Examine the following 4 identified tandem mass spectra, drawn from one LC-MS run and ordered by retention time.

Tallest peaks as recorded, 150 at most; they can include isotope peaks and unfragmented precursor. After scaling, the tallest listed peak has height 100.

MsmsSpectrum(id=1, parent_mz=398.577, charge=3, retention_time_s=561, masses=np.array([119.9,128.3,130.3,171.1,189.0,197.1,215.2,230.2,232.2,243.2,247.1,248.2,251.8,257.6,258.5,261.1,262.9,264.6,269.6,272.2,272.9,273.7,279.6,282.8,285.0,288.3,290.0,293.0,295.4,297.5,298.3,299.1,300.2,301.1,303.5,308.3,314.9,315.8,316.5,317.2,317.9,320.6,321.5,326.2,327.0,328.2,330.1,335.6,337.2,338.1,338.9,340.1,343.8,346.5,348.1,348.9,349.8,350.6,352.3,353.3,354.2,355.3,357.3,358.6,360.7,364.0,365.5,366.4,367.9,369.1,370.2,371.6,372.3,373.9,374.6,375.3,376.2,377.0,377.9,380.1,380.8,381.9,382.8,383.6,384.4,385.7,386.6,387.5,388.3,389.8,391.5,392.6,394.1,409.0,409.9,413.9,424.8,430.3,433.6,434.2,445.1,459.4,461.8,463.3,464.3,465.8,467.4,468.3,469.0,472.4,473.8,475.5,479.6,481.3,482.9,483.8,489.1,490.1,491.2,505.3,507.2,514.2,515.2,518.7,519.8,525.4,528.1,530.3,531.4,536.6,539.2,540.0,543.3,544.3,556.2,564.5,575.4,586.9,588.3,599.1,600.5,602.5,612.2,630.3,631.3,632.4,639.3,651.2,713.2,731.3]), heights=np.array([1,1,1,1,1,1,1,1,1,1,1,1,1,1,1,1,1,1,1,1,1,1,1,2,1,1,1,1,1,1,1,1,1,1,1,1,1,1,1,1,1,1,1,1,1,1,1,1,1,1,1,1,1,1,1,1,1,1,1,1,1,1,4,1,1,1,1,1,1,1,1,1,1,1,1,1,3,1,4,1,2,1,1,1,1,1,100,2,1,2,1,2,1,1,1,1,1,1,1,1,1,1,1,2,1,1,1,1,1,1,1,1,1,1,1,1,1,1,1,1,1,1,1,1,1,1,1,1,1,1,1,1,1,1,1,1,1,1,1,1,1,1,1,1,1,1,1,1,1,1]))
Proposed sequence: [+229.1629]-EAISTSK[+229.1629] [high]
Chemical formula: C46[13C]8H94N10[15N]2O17; Protein's organism: Homo sapiens
Matched peaks: 376.2 [y1], 463.3 [y2], 282.8 [y3^2], 357.3 [b5-18^2], 464.3 [y2+i]

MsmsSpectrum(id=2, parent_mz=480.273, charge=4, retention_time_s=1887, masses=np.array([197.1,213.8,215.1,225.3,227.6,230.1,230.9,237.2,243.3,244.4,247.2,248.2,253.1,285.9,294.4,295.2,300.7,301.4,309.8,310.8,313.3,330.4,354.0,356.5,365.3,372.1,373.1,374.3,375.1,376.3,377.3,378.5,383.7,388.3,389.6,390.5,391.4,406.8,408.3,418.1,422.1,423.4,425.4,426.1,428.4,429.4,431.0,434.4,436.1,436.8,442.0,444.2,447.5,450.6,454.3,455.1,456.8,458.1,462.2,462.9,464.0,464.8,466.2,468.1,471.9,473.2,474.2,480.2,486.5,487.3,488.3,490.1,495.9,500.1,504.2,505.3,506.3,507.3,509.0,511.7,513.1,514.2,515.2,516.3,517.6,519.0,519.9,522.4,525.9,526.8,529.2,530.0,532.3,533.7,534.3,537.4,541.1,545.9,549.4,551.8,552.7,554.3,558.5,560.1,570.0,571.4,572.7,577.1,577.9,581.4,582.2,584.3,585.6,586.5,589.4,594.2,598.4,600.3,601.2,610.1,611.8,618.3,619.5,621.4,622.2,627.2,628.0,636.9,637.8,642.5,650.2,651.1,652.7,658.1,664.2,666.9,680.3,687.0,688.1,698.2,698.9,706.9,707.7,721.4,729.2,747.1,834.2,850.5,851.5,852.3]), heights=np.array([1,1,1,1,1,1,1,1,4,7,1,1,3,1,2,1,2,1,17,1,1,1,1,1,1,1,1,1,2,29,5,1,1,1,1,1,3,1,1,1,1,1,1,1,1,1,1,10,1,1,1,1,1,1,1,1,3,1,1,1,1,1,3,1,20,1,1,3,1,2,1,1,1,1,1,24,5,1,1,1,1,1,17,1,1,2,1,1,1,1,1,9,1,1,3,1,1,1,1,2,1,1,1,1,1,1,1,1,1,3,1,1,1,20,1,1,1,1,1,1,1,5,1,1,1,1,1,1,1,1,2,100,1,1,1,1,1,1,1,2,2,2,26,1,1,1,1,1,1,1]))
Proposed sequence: [+229.1629]-VRPSEEMLELEK[+229.1629] [very high]
Chemical formula: C78[13C]8H146N18[15N]2O26S; Protein's organism: Homo sapiens
Matched peaks: 376.3 [y1], 505.3 [y2], 253.1 [y2^2], 618.3 [y3], 309.8 [y3^2], 243.3 [b2^2], 530.0 [b7^2], 586.5 [b8^2], 651.1 [b9^2], 707.7 [b10^2], 377.3 [y1+i], 506.3 [y2+i], 619.5 [y3+i]

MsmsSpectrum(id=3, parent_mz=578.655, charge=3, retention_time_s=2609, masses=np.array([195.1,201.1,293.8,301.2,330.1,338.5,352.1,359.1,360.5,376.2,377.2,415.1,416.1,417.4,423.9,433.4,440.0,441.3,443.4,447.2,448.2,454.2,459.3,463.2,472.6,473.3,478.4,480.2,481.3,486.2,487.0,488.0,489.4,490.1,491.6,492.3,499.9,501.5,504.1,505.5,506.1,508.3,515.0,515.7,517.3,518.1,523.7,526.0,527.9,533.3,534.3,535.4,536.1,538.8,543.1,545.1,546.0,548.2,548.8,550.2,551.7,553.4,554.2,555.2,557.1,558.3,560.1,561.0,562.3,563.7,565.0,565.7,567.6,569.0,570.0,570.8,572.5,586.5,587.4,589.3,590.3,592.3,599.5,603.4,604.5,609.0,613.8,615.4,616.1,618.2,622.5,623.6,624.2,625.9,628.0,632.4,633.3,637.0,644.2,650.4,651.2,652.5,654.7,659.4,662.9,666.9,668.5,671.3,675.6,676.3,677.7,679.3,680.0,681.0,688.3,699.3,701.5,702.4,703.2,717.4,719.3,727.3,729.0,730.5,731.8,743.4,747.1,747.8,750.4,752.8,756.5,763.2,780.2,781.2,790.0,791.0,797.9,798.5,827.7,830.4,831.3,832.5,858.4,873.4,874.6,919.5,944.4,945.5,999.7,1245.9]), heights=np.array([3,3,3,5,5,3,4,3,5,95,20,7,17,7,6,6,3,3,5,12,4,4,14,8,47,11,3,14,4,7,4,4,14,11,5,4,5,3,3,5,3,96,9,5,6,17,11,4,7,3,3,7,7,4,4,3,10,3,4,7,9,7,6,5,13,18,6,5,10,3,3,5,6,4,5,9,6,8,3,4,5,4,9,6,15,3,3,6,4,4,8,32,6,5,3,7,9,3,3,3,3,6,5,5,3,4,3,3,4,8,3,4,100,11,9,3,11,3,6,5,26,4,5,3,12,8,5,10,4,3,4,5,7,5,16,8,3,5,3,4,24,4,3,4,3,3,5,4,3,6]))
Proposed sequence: [+229.1629]-AMEAAQLADDLK[+229.1629] [very high]
Chemical formula: C69[13C]8H130N16[15N]2O24S; Protein's organism: Homo sapiens
Matched peaks: 376.2 [y1], 489.4 [y2], 604.5 [y3], 719.3 [y4], 551.7 [y8^2], 301.2 [b1], 632.4 [b4], 831.3 [b6], 416.1 [b6^2], 944.4 [b7], 472.6 [b7^2], 508.3 [b8^2], 623.6 [b10^2], 680.0 [b11^2], 377.2 [y1+i], 832.5 [b6+i]

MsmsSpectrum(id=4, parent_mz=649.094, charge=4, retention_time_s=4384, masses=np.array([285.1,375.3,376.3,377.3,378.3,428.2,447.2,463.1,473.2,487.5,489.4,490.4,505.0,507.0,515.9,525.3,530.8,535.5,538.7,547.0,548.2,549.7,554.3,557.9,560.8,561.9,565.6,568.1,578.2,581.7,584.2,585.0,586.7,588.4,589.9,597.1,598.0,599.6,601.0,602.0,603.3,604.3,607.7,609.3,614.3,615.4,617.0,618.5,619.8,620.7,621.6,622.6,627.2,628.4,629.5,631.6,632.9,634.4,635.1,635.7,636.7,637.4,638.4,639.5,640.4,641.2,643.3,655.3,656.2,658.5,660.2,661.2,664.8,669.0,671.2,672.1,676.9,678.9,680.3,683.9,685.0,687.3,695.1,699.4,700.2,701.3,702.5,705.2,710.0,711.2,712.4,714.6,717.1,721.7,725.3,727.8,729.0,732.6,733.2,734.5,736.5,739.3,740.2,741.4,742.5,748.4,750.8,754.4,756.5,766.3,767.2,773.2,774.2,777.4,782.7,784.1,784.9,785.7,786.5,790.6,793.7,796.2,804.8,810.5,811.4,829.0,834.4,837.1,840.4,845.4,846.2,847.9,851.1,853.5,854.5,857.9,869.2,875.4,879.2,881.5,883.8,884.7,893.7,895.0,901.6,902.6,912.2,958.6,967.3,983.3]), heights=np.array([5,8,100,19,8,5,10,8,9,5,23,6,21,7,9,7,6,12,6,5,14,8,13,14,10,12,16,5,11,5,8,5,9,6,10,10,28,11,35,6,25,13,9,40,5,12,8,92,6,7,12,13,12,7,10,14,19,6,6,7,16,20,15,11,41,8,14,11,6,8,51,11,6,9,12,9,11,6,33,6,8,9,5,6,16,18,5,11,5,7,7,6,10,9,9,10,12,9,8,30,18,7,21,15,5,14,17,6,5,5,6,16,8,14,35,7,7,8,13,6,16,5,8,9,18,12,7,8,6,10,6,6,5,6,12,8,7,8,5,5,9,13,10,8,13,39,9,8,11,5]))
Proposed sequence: [+229.1629]-EDEM[+15.9949]EENLTQVGSILGNLK[+229.1629] [very high]
Chemical formula: C104[13C]8H187N25[15N]2O40S; Protein's organism: Homo sapiens
Matched peaks: 376.3 [y1], 489.4 [y2], 565.6 [y9^2], 629.5 [y10^2], 680.3 [y11^2], 736.5 [y12^2], 793.7 [y13^2], 618.5 [b8^2], 669.0 [b9^2], 782.7 [b11^2], 854.5 [b13^2], 603.3 [b3 or y3], 660.2 [y4 or b9-18^2], 377.3 [y1+i], 490.4 [y2+i]

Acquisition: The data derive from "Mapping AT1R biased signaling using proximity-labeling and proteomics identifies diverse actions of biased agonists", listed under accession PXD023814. The sample was obtained from Homo sapiens. The peptides come from proteins digested with trypsin. MS2 fragmentation method: CID. The fragment scans are low resolution (about ±0.5 m/z).